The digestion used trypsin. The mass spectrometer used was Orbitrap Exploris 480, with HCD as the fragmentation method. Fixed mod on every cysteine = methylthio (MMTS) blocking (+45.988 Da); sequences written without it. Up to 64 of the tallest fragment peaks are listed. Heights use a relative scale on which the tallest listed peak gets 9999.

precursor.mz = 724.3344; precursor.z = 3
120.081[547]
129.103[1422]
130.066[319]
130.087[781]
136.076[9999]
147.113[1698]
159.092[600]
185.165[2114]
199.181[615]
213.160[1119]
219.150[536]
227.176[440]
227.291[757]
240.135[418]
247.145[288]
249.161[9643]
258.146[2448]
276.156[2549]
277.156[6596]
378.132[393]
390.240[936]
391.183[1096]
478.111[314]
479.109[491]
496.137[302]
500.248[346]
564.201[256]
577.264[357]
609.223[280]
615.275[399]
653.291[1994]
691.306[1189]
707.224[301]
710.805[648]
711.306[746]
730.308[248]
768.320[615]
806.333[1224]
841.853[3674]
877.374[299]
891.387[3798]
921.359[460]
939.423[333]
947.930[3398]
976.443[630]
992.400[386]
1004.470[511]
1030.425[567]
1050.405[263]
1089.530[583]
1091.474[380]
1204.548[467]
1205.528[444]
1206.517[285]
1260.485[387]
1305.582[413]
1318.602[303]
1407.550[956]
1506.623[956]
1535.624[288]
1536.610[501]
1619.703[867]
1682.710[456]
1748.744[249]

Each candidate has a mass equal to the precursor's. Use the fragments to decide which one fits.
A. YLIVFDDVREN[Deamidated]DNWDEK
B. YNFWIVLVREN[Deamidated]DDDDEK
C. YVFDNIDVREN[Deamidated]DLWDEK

Answer: A
A count of matched b and y ions gives 21 for A, 4 for B and 6 for C.

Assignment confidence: very strong, 99%
Explained peaks: immonium F 120.081, y1-H2O+ 129.103, y1-NH3+ 130.087, immonium Y 136.076, y1+ 147.113, immonium W 159.092, int IV-CO 185.165, int LI-CO 199.181, int IV 213.160, int VF-CO 219.150, int LI 227.176, int VF 247.145, a2+ 249.161, y2-H2O+ 258.146, y2+ 276.156, b2+ 277.156, int FDD 378.132, b3+ 390.240, y3+ 391.183, int DVRE 500.248, y4+ 577.264, y10++ 653.291, y5+ 691.306, y11++ 710.805, y11++ isotope 711.306, y12++ 768.320, y6+ 806.333, y13++ 841.853, y14++ 891.387, y7+ 921.359, b15-H2O++ 939.423, y15++ 947.930, y16++ 1004.470, y8+ 1050.405, y9+ 1206.517, y10+ 1305.582, y12+ 1535.624, y13+ 1682.710